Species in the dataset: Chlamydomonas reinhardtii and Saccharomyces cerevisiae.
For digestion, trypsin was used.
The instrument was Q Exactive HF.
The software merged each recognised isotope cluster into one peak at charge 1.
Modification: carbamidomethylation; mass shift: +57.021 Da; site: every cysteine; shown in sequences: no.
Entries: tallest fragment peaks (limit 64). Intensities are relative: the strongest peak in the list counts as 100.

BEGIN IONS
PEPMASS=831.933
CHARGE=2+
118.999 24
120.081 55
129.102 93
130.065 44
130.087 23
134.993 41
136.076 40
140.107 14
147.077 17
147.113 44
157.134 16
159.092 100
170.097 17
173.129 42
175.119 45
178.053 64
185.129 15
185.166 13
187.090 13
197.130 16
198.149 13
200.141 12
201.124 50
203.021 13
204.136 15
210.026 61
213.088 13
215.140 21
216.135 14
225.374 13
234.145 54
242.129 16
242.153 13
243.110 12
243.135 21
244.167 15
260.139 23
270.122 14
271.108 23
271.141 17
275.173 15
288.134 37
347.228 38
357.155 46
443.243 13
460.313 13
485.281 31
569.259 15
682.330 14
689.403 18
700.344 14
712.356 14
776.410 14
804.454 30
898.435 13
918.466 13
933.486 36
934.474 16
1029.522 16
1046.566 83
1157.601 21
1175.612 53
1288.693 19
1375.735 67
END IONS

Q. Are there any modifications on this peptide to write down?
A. No reportable modification.

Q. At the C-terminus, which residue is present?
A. K, that is, lysine.

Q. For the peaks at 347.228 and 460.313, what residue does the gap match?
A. The difference is 113.085, which corresponds to leucine or isoleucine (L/I), residue mass 113.084.

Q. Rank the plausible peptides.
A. WTSLELEDQTIISK (99%)

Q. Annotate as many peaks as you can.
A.
- 147.113: y1
- 234.145: y2
- 347.228: y3
- 460.313: y4
- 804.454: y7
- 933.486: y8
- 1046.566: y9
- 1175.612: y10
- 1288.693: y11
- 1375.735: y12
- 288.134: b2
- 129.102: y1-H2O
- 130.087: y1-NH3
- 216.135: y2-H2O
- 1157.601: y10-H2O
- 270.122: b2-H2O
- 357.155: b3-H2O
- 712.356: b6-H2O
- 260.139: a2
- 173.129: SL-CO internal
- 197.130: TI-H2O internal
- 201.124: SL internal
- 215.140: TI internal
- 243.135: LE internal
- 159.092: imm W